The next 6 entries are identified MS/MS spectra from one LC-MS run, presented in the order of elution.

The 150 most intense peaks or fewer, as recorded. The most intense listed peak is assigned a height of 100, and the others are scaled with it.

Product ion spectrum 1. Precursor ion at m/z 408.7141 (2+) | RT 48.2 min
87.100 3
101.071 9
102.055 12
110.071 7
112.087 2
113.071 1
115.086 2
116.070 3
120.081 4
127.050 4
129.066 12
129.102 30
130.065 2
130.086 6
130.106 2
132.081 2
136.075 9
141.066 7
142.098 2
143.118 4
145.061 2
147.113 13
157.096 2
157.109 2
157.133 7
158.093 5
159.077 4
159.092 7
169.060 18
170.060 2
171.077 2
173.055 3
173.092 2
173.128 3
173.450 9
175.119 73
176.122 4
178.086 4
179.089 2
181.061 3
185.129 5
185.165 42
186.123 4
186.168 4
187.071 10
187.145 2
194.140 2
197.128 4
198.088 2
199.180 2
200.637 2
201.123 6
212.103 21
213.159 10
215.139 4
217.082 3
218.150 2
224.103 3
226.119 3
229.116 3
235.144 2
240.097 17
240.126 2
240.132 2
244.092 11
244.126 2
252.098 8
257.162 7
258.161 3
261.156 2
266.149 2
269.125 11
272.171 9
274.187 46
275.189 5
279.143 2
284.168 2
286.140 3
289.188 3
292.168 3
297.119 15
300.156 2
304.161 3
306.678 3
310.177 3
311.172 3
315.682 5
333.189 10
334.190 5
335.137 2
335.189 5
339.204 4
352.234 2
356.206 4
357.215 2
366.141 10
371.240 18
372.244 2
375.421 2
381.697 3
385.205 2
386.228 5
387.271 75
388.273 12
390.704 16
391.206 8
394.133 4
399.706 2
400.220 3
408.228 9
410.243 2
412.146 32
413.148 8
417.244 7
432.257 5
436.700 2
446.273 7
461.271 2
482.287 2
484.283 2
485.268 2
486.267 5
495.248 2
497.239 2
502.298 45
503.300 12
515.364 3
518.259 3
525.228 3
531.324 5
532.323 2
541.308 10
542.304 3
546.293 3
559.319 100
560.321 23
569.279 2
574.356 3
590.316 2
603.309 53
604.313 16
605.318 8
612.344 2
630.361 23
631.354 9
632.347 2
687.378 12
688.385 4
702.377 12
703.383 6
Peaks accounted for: y5 559.319; y3 387.271; y1 175.119; y2 274.187; y4 502.298; internal-LV-28 185.165; b5-18 412.146; y5 iso1 560.321; y6 630.361; b2-18 169.060; b3-18 240.097; b4-18 297.119; y3 iso1 388.273; a1 102.055; y4 iso1 503.300; y7 687.378; internal-GA 129.066; internal-AGD 244.092; y5-18 541.308; internal-LV 213.159; b2 187.071; internal-GA-28 101.071; b5-18 iso1 413.148; y2-17 257.162; internal-DL-28 201.123; y2 iso1 275.189; y1-17 158.093; y7-18^2+ 335.189; y6^2+ 315.682; y1 iso1 176.122; y7 iso1 688.385; a2 159.077; internal-LV-28 iso1 186.168; internal-GD 173.055; internal-GDL 286.140; y6-18^2+ 306.678; internal-DL 229.116; b6-18 525.228; p-18^2+ 399.706; internal-GDLV 385.205; y4-17 485.268; y1-18 157.109; Imm-R-17 112.087; y6-18 612.344; y4-18 484.283; internal-GD-28 145.061
Match: EGAGDLVR [99%]
PTMs: none; Elemental formula: C33H57N11O13; Calculated mass: 815.4137 Da; Protein match: HAD hydrolase, family IA, variant 3 (CLOSTASPAR_01002, C0CVJ9); Protein positions: 91-98; Residues whose order the peaks leave open: none

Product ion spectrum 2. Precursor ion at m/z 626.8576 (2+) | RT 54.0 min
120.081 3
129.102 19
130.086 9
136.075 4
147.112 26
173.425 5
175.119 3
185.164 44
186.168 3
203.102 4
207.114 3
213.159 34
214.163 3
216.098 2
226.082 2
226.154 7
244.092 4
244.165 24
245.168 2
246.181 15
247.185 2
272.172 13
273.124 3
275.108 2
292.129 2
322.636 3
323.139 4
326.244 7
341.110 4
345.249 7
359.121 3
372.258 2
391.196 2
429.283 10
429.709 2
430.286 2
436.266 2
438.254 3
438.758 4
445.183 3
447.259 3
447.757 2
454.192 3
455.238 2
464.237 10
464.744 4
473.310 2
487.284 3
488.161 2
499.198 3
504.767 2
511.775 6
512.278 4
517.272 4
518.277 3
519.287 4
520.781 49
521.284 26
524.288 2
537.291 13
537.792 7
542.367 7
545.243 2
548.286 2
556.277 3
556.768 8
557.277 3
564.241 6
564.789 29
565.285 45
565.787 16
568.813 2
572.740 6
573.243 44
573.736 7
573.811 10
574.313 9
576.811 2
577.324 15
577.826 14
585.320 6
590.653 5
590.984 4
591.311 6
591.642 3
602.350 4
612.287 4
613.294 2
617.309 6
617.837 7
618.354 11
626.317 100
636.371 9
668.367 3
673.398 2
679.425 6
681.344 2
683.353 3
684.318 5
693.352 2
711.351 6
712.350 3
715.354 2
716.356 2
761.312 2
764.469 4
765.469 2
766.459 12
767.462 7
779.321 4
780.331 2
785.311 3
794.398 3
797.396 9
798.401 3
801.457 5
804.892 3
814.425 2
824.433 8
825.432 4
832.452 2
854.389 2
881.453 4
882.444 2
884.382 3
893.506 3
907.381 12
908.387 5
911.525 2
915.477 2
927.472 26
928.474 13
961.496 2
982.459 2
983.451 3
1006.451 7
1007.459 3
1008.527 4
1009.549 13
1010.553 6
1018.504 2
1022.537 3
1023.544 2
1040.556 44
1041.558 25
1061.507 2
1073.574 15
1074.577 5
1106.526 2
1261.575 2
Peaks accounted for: y9^2+ 520.781; a2 185.164; y9 1040.556; b2 213.159; y9^2+ iso1 521.284; y8 927.472; y1 147.112; y9 iso1 1041.558; y2 244.165; y1-18 129.102; y10^2+ 577.324; y10^2+ iso1 577.826; b9 1009.549; y8 iso1 928.474; y7 766.459; y4 429.283; y8^2+ 464.237; y1-17 130.086; b7 824.433; y2-18 226.154; b3 326.244; y5 542.367; y7 iso1 767.462; b9 iso1 1010.553; y6 679.425; b6 711.351; y9-18^2+ 511.775; y9-18^2+ iso1 512.278; b8 881.453; b7 iso1 825.432; y9-18 1022.537; b5-18 556.277; b2 iso1 214.163; b6 iso1 712.350; a6 683.353; a2 iso1 186.168; internal-LC[+58.0055]SH 499.198; y4 iso1 430.286; y8-18^2+ 455.238; y2 iso1 245.168; internal-LC[+58.0055] 275.108; y3 372.258; y10-17^2+ 568.813; internal-HLGK 436.266; y9-18 iso1 1023.544
Match: VILC[+58.0055]SHLGKPK [90%]

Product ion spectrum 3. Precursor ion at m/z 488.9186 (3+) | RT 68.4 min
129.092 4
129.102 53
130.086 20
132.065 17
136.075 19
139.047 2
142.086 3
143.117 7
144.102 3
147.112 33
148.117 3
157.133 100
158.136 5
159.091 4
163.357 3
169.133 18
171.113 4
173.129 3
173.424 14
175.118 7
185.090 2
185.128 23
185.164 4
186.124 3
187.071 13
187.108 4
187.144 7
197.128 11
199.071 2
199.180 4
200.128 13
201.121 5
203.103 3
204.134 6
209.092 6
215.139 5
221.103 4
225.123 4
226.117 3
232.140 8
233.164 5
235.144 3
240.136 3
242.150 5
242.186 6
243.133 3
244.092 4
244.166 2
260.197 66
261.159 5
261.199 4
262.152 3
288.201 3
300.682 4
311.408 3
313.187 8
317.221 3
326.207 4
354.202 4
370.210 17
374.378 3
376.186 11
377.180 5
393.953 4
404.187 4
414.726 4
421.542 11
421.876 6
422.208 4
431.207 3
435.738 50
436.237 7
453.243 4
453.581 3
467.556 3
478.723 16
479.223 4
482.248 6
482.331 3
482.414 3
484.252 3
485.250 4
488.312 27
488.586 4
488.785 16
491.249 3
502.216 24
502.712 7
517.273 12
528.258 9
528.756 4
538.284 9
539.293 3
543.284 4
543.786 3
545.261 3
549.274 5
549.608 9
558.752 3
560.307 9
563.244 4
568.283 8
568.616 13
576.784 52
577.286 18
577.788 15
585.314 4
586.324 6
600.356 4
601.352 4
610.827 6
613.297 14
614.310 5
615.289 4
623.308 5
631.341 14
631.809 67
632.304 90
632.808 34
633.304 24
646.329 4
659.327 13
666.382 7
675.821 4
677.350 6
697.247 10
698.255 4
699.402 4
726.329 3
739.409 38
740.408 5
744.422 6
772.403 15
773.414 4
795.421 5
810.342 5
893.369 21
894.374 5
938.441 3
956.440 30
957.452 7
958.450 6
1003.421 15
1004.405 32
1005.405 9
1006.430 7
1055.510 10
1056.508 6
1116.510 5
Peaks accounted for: a2 157.133; y10-17^2+ 632.304; y10-18^2+ 631.809; y2 260.197; y1-18 129.102; y9^2+ 576.784; y10-17^2+ iso1 632.808; y1 147.112; y7 956.440; y10-17^2+ iso2 633.304; b2 185.128; y1-17 130.086; Imm-Y 136.075; y9^2+ iso1 577.286; internal-PV-28 169.133; y7^2+ 478.723; y9^2+ iso2 577.788; internal-PV 197.128; y8 1055.510; y4 538.284; y8^2+ 528.258; b3 313.187; y7 iso1 957.452; y5 666.382; y8 iso1 1056.508; y2-18 242.186; y7 iso2 958.450; y6 795.421; a2 iso1 158.136; internal-IQ 242.150; y8^2+ iso1 528.756; y2 iso1 261.199; y7^2+ iso1 479.223; y4 iso1 539.293; internal-QP 226.117; y1 iso1 148.117
Match: AIQPVC[+58.0055]EKYDIK [90%]
Protein match: Mannonate dehydratase (uxuA, A0AA41FCP2); Protein positions: 192-203

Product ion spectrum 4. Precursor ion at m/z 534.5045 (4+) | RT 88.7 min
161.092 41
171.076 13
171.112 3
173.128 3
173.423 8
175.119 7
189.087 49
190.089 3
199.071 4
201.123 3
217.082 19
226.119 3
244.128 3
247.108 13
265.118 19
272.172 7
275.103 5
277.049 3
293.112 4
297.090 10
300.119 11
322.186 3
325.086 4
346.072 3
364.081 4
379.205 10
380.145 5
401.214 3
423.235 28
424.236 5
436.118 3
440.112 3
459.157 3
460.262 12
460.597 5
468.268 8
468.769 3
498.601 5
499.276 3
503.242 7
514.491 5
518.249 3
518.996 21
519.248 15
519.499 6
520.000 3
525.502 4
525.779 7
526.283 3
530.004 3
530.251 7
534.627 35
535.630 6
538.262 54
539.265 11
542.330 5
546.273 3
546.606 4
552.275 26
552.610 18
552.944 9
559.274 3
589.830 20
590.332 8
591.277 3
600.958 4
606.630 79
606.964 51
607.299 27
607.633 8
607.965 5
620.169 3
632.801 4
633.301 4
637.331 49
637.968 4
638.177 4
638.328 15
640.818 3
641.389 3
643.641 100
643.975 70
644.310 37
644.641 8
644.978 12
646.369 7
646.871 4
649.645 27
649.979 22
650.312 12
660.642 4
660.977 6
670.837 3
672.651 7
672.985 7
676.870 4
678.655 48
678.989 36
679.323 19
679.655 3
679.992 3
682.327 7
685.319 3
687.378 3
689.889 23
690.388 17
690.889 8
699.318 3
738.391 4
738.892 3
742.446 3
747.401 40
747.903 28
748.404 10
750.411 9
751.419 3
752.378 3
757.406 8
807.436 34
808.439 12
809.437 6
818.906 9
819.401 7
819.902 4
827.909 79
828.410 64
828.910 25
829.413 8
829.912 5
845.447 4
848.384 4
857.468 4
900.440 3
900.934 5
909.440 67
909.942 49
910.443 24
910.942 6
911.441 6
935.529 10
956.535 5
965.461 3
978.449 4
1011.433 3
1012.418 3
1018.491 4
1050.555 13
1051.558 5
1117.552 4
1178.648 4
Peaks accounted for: y15^3+ 606.630; y14^2+ 827.909; y15^2+ 909.440; y14^2+ iso1 828.410; y4 538.262; y15^3+ iso1 606.964; b2 189.087; y5 637.331; y15^2+ iso1 909.942; y17^3+ 678.655; a2 161.092; y13^2+ 747.401; y17^3+ iso1 678.989; y7 807.436; y3 423.235; y13^2+ iso1 747.903; y15^3+ iso2 607.299; y16^3+ 649.645; y14^3+ 552.275; y14^2+ iso2 828.910; y15^2+ iso2 910.443; y12^2+ 689.889; y16^3+ iso1 649.979; y10^2+ 589.830; internal-SE 217.082; y17^3+ iso2 679.323; internal-EY-28 265.118; y14^3+ iso1 552.610; y12^2+ iso1 690.388; b2-18 171.076; y9 1050.555; y16^3+ iso2 650.312; y7 iso1 808.439; y12^3+ 460.262; y4 iso1 539.265; b3-18 300.119; y13^2+ iso2 748.404; internal-YC[+58.0055]-28 297.090; y8 935.529; y6 750.411; y14^3+ iso2 552.944; y14-18^2+ 818.906; y14^2+ iso3 829.413; y12^2+ iso2 690.889; y15^3+ iso3 607.633; y10^2+ iso1 590.332; y8^2+ 468.268; y14-18^2+ iso1 819.401; p-17^4+ 530.251; y9^2+ 525.779; y11^2+ 646.369; y1 175.119; y7 iso2 809.437; y15^2+ iso3 910.942; y13^3+ 498.601; internal-EY-18 275.103; internal-SEY 380.145; y12^3+ iso1 460.597; y9 iso1 1051.558; y3 iso1 424.236; y15-17^2+ 900.934; y10 1178.648; internal-SE-18 199.071; y14-18^2+ iso2 819.902; y13-18^2+ 738.391; y11^2+ iso1 646.871; internal-EY 293.112; internal-C[+58.0055]DS 364.081; internal-YC[+58.0055] 325.086; y13-18^2+ iso1 738.892; y15-18^2+ 900.440; internal-SL-28 173.128; internal-C[+58.0055]DS-18 346.072; y9^2+ iso1 526.283; internal-YC[+58.0055]D 440.112; y6 iso1 751.419; y2 322.186; y17^3+ iso3 679.655; y8^2+ iso1 468.769; internal-C[+58.0055]D 277.049; b2 iso1 190.089; p-18^4+ 530.004; internal-KD 244.128; internal-GL 171.112; internal-SL 201.123
Match: TSEYC[+58.0055]DSLKDKGLVDTFR [90%]
Protein match: Glycerol kinase (glpK, A0ABV1DC33); Protein positions: 107-124

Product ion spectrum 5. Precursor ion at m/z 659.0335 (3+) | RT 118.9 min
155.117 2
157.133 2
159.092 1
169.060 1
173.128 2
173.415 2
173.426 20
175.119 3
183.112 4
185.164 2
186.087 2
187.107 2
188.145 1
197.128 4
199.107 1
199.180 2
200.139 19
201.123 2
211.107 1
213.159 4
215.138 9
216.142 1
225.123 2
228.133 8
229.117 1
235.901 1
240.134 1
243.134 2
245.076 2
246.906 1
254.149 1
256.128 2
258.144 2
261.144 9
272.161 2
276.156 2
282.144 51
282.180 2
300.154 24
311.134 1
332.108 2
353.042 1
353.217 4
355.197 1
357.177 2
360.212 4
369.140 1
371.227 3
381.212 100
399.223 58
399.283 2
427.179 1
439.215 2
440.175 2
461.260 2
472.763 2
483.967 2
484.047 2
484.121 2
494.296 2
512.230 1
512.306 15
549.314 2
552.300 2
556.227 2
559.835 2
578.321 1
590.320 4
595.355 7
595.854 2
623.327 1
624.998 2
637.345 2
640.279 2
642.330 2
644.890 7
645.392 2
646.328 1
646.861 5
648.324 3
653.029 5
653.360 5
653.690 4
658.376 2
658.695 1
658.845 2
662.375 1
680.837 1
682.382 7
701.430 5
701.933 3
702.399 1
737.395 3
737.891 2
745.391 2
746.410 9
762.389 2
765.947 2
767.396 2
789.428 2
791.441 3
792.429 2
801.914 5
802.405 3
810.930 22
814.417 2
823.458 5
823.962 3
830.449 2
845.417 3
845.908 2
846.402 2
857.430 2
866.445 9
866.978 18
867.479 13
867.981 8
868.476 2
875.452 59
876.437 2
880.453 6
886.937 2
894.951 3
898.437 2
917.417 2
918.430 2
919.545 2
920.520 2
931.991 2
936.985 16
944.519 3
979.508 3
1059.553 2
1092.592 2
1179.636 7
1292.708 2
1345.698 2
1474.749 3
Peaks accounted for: y15^2+ 866.978; y15^2+ iso1 867.479; a2 215.138; y15^2+ iso2 867.981; y11^2+ 644.890; y10^2+ 595.355; p-18^3+ 653.029; y12^2+ 701.430; y14^2+ 823.458; p-18^3+ iso1 653.360; p-18^3+ iso2 653.690; y14^2+ iso1 823.962; y12^2+ iso1 701.933; y6 791.441; y1 175.119; y11^2+ iso1 645.392; y7 919.545; y10^2+ iso1 595.854; b2-18 225.123; b2 243.134; y15^2+ iso3 868.476; y13^2+ 765.947; y9^2+ 559.835; b8 857.430; y4 549.314; b5-18 556.227; b4-18 427.179; y15^3+ 578.321; a2 iso1 216.142
Match: ELSDELVAAKKELFNLR [90%]
PTMs: none; Elemental formula: C88H147N23O28; Calculated mass: 1974.0786 Da; Protein match: Large ribosomal subunit protein uL29 (rpmC, C0CVH8); Protein positions: 17-33; Residues whose order the peaks leave open: E1-L2, A9-K10, E12-L13, F14-L16
Probable second peptide in the scan: NLEEQAISLVGRDIYEK [z=3] - b2 228.133; y2 276.156; b3 357.177; y3 439.215; y4 552.300; y7 880.453; y10 1179.636

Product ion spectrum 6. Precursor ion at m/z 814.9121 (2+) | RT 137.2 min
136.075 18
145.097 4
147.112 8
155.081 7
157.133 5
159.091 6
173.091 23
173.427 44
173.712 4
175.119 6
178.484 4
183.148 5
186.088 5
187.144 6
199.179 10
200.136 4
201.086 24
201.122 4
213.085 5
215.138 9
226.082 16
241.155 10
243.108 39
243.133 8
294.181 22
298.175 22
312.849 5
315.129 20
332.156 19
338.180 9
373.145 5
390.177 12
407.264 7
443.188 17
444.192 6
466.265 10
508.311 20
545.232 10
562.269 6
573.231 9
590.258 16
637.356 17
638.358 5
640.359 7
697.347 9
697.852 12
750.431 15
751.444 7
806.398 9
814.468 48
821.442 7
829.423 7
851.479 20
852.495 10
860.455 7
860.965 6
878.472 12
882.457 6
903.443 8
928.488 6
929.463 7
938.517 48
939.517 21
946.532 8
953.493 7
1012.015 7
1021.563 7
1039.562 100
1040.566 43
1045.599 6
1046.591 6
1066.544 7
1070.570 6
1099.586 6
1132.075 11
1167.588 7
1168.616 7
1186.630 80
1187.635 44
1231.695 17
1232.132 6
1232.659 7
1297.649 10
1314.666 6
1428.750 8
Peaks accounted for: y9 1039.562; y10 1186.630; y8 938.517; y10 iso1 1187.635; y9 iso1 1040.566; internal-NQ 243.108; b2 201.086; a2 173.091; y2 294.181; y8 iso1 939.517; y7 851.479; y4 508.311; b3 315.129; y5 637.356; b4 443.188; b5 590.258; y6 750.431; internal-NQF 390.177; y11-17 1297.649; b5-17 573.231; p-17^2+ 806.398; internal-TI 215.138; y1 147.112; internal-IE 243.133; y12 1428.750; y9-18 1021.563; y10-18 1168.616; y3 407.264; b4 iso1 444.192; internal-TI-28 187.144; y5 iso1 638.358
Match: AENQFTSTIETLFK [99%]
PTMs: none; Elemental formula: C73H113N17O25; Calculated mass: 1627.8094 Da; Residues whose order the peaks leave open: A1-E2

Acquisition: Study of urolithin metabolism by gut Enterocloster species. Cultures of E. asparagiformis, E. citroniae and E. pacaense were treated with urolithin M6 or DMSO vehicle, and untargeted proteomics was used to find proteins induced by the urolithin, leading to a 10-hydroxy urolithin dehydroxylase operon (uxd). The sample: material: cell lysate; treatment: vehicle (DMSO); time: 4 h. The peptides result from digestion with trypsin. Acquisition instrument: Orbitrap Fusion.